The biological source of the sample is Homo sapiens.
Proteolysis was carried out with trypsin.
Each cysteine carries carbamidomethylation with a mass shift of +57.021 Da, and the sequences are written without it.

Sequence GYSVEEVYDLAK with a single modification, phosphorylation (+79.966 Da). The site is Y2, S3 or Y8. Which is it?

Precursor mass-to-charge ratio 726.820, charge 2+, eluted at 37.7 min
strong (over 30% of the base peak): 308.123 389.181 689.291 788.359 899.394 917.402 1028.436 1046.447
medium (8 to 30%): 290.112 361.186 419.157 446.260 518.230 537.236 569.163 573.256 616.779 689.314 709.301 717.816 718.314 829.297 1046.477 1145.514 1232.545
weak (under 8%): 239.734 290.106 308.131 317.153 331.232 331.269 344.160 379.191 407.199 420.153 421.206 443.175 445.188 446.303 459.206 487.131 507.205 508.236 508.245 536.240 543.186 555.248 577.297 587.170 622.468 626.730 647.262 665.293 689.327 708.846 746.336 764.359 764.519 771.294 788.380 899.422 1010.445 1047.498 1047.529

The site is Y8: GYSVEEVY[Phospho]DLAK. A fit to y6 at 788.359, y7 at 917.402 and y8 at 1046.447 is obtained with Y8 and not with S3. There is a fit between y6 at 788.359, y7 at 917.402 and y8 at 1046.447 and Y8, and none between y6 at 788.359, y7 at 917.402 and y8 at 1046.447 and Y2.

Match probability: 99%
Peak labels: 1046.447 (y8), 788.359 (y6), 689.291 (y5), 917.402 (y7), 308.123 (b3), 899.394 (y7-H2O), 1028.436 (y8-H2O), 389.181 (b4-H2O), 1232.545 (y10), 1145.514 (y9), 718.314 (precursor-NH3++), 446.260 (y4), 616.779 (y10++), 290.112 (b3-H2O), 717.816 (precursor-H2O++), 573.256 (y9++), 518.230 (b5-H2O), 746.336 (b7-H2O), 647.262 (b6-H2O), 543.186 (int. Y[Phospho]DLA), 459.206 (y7++), 536.240 (b5), 407.199 (b4), 764.359 (b7), 331.232 (y3)